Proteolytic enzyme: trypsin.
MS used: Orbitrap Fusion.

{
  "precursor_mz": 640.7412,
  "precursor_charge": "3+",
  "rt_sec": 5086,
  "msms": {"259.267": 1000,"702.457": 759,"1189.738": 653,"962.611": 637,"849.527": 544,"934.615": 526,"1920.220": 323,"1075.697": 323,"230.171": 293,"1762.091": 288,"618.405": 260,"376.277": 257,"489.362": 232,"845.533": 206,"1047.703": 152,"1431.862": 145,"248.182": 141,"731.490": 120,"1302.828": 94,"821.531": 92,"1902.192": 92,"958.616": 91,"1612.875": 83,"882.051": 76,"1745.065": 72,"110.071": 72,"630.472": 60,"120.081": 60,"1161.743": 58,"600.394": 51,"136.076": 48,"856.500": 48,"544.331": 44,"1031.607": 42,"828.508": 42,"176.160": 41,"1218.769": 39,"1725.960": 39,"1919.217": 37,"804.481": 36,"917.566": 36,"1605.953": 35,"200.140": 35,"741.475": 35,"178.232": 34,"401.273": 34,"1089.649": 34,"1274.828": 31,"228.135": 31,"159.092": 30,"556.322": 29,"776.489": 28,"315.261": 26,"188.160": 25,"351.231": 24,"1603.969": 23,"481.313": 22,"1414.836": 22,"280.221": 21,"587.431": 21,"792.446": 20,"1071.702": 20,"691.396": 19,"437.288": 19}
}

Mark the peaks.
y1 +K[+229.1629] = 376.277 | y2 +L = 489.362 | y3 +E = 618.405 | y4 +I = 731.490 | y5 +N = 845.533 | y6 +I = 958.616 | y7 +L = 1071.702 | y8 +F = 1218.769 | b1 +[+229.1629]-K[+229.1629] = 587.431 | b2 +D = 702.457 | b3 +F = 849.527 | b4 +L = 962.611 | b5 +I = 1075.697 | b6 +N = 1189.738 | b7 +I = 1302.828 | b8 +E = 1431.862 | y3-H2O = 600.394 | y5-NH3 = 828.508 | b8-NH3 = 1414.836 | a3 = 821.531 | a4 = 934.615 | a5 = 1047.703 | a6 = 1161.743 | a7 = 1274.828 | prec = 1920.220 | internal IN-CO = 200.140 | internal IN = 228.135 | imm(F) = 120.081 | intact tag = 230.171

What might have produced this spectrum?
[+229.1629]-K[+229.1629]DFLINIELK[+229.1629]
Assignment confidence: secure, 99%

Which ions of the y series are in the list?
y1, y2, y3, y4, y5, y6, y7 and y8.